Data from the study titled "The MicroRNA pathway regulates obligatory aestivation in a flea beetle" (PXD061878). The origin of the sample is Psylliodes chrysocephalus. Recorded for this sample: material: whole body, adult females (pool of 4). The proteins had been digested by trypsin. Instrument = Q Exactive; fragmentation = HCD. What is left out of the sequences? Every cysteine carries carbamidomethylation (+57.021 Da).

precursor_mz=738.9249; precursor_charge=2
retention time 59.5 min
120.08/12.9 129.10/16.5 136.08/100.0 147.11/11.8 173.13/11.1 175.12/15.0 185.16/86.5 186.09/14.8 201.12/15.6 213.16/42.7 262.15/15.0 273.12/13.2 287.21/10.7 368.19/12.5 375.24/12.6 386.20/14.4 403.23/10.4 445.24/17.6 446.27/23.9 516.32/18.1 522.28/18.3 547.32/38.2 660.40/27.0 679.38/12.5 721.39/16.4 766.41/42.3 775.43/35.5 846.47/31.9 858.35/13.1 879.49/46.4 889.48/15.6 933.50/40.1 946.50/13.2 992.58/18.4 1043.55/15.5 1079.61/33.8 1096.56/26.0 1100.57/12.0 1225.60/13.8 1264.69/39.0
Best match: LVGQSIISYLQQK [0.99]
Mods: none | Chemical formula: C67H113N17O20 | Theoretical neutral mass: 1475.8348 Da | Explained intensity: 56% | Backbone bonds with an ion: 9 of 12 | From protein: Coatomer subunit alpha (PSYICH_LOCUS14962, A0A9P0GIN8) | Residues: 623-635 | Species: Psylliodes chrysocephalus | Neutral mass: 1475.835 Da | Residues the ladder does not order: L1-V2, G3-Q4
Ions assigned:
120.08/12.9 [unassigned] 129.10/16.5 [y1-H2O] 136.08/100.0 [imm Y] 147.11/11.8 [y1] 173.13/11.1 [internal SI-CO] 175.12/15.0 [unassigned] 185.16/86.5 [a2] 186.09/14.8 [internal GQ] 201.12/15.6 [internal SI] 213.16/42.7 [b2] 262.15/15.0 [unassigned] 273.12/13.2 [internal GQS] 287.21/10.7 [unassigned] 368.19/12.5 [unassigned] 375.24/12.6 [unassigned] 386.20/14.4 [y3-NH3] 403.23/10.4 [y3] 445.24/17.6 [unassigned] 446.27/23.9 [unassigned] 516.32/18.1 [y4] 522.28/18.3 [unassigned] 547.32/38.2 [unassigned] 660.40/27.0 [unassigned] 679.38/12.5 [y5] 721.39/16.4 [unassigned] 766.41/42.3 [y6] 775.43/35.5 [unassigned] 846.47/31.9 [unassigned] 858.35/13.1 [unassigned] 879.49/46.4 [y7] 889.48/15.6 [unassigned] 933.50/40.1 [unassigned] 946.50/13.2 [unassigned] 992.58/18.4 [y8] 1043.55/15.5 [unassigned] 1079.61/33.8 [y9] 1096.56/26.0 [unassigned] 1100.57/12.0 [unassigned] 1225.60/13.8 [unassigned] 1264.69/39.0 [y11]
Apparently also in the isolation window: SSGSAGGADVSIEYSADLTALSR/3 at m/z 738.69, with 175.12 is y1, 262.15 is y2, 375.24 is y3, 446.27 is y4, 547.32 is y5, 660.40 is y6, 775.43 is y7, 846.47 is y8, 933.50 is y9, 1096.56 is y10, 1225.60 is y11